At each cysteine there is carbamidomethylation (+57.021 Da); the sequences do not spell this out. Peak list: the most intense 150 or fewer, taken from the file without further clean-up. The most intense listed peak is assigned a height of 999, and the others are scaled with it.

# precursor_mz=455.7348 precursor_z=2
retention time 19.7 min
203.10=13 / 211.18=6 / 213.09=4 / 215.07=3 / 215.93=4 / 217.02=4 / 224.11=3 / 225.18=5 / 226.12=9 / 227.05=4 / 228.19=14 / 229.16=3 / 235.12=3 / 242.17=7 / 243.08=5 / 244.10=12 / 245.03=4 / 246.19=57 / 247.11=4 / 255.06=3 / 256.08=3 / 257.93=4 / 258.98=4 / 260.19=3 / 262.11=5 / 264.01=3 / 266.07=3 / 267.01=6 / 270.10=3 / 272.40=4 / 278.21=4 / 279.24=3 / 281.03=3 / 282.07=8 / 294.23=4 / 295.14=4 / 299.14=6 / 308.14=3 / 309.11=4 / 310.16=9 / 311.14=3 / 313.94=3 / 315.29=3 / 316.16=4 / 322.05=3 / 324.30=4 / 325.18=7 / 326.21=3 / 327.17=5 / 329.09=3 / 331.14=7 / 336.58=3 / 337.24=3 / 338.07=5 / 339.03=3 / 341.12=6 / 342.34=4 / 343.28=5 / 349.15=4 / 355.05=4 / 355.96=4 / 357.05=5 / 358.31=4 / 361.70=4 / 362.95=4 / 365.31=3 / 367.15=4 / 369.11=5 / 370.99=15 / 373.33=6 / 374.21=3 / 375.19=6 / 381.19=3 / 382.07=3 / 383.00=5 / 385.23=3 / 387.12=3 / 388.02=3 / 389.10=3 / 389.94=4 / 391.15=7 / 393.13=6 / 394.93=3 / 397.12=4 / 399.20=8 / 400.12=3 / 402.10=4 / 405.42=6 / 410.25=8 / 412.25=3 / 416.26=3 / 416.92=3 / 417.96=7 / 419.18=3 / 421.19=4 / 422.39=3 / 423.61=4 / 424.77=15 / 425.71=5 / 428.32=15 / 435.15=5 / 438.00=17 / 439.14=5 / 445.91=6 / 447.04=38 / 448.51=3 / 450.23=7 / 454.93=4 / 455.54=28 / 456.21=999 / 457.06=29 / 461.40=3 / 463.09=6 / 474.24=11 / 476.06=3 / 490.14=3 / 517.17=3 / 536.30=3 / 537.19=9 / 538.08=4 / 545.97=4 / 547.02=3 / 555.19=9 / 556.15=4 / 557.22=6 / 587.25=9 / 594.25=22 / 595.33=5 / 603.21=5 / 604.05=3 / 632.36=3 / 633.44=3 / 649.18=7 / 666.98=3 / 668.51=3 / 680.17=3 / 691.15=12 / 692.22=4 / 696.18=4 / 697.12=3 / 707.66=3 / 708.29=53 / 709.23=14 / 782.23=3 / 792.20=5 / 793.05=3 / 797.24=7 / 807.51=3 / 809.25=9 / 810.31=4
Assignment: TTNGSGFVK
Confidence: high
Mods: none; Organism: Bacillus subtilis; Observed mass: 909.455 Da; Order not shown by the fragments: V8-K9
Fragment annotation:
203.10 → b2
228.19 → y2-18
246.19 → y2
299.14 → b3-18
357.05 → b4-17
375.19 → y3-18
393.13 → y3
447.04 → precursor-18(2+)
450.23 → y4
537.19 → y5
538.08 → y5 13C
594.25 → y6
595.33 → y6 13C
708.29 → y7
709.23 → y7 13C
809.25 → y8
810.31 → y8 13C

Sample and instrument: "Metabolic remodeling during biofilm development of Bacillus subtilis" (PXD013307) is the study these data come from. Taxon: Bacillus subtilis subsp. subtilis NCIB 3610 = ATCC 6051 = DSM 10. Experimental condition: strain: NCIB 3610; material: pellicle biofilm cells; time: 32 h. Digested with trypsin. Ions fragmented via HCD. Fragment masses are of low resolution, good to about 0.5 m/z.